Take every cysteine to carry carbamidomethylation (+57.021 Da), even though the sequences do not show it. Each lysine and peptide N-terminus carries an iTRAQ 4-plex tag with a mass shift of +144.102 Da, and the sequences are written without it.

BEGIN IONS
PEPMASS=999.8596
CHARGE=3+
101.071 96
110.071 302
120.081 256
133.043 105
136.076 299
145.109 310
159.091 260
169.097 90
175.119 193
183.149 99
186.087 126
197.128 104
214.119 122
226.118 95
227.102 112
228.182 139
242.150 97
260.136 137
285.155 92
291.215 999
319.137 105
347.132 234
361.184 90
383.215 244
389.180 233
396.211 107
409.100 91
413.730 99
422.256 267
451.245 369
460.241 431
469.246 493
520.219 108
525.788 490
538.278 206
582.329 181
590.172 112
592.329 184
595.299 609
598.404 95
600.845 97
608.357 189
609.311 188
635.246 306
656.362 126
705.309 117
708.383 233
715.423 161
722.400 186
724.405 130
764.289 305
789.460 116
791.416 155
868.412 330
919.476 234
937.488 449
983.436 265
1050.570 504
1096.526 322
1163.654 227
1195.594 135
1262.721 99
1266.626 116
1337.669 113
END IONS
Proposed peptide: HTPELSQLIVNAGGVAAVIDCIGSCK (very high)
PTMs: only the fixed ones; Mass error: -3.2 ppm; Bond coverage: 19 of 25; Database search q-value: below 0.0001; Protein: Sperm-associated antigen 6 (Spag6, Q9JLI7); Observed mass: 2996.557 Da; Order not shown by the fragments: H1-T2, P3-E4, S6-Q7, N11-A12, G13-V15
Ions assigned:
291.215	y1
595.299	y4
1050.570	b8
469.246	b7++
525.788	b8++
937.488	b7
460.241	b7-H2O++
451.245	y2
868.412	y6
1096.526	y8
145.109	cleaved tag
110.071	imm H
983.436	y7
383.215	b2
919.476	b7-H2O
708.383	y5
1163.654	b9
538.278	y3
609.311	b4
722.400	b5
582.329	b9++
791.416	b6-H2O
1195.594	y9
724.405	b12++
186.087	int(NA)
214.119	int(VN)
1266.626	y10
1337.669	y11
227.102	int(PE)
396.211	b6-H2O++
133.043	imm C(cam)
1262.721	b10
242.150	int(QL)
101.071	imm Q
285.155	int(VNA)

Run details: The biological material was derived from Mus musculus. Digestion: trypsin. MS used: Q Exactive.